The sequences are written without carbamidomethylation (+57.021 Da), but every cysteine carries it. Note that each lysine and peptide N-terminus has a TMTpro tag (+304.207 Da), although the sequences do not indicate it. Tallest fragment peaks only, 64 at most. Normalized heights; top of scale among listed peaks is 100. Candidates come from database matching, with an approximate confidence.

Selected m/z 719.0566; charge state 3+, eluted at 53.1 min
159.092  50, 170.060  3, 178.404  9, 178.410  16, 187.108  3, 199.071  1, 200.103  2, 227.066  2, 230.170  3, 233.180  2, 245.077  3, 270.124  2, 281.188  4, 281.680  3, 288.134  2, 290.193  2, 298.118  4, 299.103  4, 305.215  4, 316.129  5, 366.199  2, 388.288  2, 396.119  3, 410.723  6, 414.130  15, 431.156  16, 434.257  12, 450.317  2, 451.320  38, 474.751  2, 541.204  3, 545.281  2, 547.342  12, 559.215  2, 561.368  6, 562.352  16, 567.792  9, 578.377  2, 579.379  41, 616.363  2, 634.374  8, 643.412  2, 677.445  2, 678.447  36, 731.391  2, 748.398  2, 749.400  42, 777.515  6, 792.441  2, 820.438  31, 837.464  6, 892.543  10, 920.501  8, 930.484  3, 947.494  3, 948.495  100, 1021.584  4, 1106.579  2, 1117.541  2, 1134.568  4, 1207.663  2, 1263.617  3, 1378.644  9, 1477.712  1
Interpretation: EISDAQWEDVVQK
Confidence: 99%
PTMs: only the fixed ones | Matched intensity: 82% | Protein match: Male-enhanced antigen 1 (MEA1, Q16626) | Position in protein: 161-173 | Observed mass: 2154.148 Da | Order not fixed by the main ion series: none
Peak identities:
b_6: 948.495
Imm-W: 159.092
b_4: 749.400
y_2: 579.379
y_1: 451.320
y_3: 678.447
b_5: 820.438
int. WED: 431.156
y_2-NH3: 562.352
b_1: 434.257
b_2: 547.342
y_5: 892.543
b_9: 1378.644
a_6: 920.501
b_3: 634.374
y_2-H2O: 561.368
y_4: 777.515
int. WE: 316.129
tag ion: 305.215
b_7: 1134.568
y_6: 1021.584
int. WE-H2O: 298.118
b_6-H2O: 930.484
b_8: 1263.617
y_2-NH3 2+: 281.680
int. ED: 245.077
int. ED-H2O: 227.066
int. AQ: 200.103
b_7-NH3: 1117.541
int. QWED: 559.215
y_7: 1207.663
b_3-H2O: 616.363
a_5: 792.441
b_4-H2O: 731.391
int. WE-CO: 288.134
y_2 2+: 290.193
a_7: 1106.579
b_10: 1477.712

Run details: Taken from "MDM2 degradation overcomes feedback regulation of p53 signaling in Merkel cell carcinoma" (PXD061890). The sample was sourced from Homo sapiens. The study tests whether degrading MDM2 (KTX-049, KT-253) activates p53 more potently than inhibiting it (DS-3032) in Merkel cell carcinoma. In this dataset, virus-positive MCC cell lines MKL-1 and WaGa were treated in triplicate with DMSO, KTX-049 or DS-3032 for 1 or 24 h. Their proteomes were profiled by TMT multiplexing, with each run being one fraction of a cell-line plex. Enzymatic digestion was performed using trypsin. The spectra come from Orbitrap Fusion Lumos, and fragmentation was by HCD.